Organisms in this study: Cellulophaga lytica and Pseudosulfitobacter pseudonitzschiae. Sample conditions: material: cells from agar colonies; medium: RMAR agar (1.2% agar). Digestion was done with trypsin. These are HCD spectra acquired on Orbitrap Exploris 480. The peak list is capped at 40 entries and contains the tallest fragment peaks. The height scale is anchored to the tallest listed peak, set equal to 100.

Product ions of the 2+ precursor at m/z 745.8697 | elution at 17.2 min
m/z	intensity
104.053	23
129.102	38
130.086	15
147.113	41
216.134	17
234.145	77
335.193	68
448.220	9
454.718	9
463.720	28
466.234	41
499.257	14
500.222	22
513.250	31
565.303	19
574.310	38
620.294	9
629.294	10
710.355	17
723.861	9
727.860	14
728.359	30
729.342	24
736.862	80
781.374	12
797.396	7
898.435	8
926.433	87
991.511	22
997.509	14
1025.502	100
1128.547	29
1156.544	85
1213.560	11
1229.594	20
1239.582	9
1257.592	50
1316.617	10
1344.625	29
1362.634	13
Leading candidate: NNDRPISEVMTSK - confident, 99%
Modifications: none | Chemical formula: C60H103N19O23S | Explained intensity: 89% | Bonds covered: 9 of 12 | Source protein: Inosine-5'-monophosphate dehydrogenase (guaB, F0RFY9) | Position in protein: 148-160 | Taxon: Cellulophaga lytica | Precursor neutral mass: 1489.725 Da
Ions assigned:
104.053	23	imm M
129.102	38	y1-H2O
130.086	15	y1-NH3
147.113	41	y1
216.134	17	y2-H2O
234.145	77	y2
335.193	68	y3
448.220	9	y4-H2O
454.718	9	b8-H2O(2+)
463.720	28	b8(2+)
466.234	41	y4
499.257	14	?
500.222	22	b4
513.250	31	b9(2+)
565.303	19	y5
574.310	38	y10(2+)
620.294	9	b11-H2O(2+)
629.294	10	b11(2+)
710.355	17	b6
723.861	9	?
727.860	14	?
728.359	30	?
729.342	24	?
736.862	80	parent-H2O(2+)
781.374	12	y7
797.396	7	b7
898.435	8	a8
926.433	87	b8
991.511	22	y9
997.509	14	a9
1025.502	100	b9
1128.547	29	a10
1156.544	85	b10
1213.560	11	?
1229.594	20	a11
1239.582	9	b11-H2O
1257.592	50	b11
1316.617	10	?
1344.625	29	b12
1362.634	13	?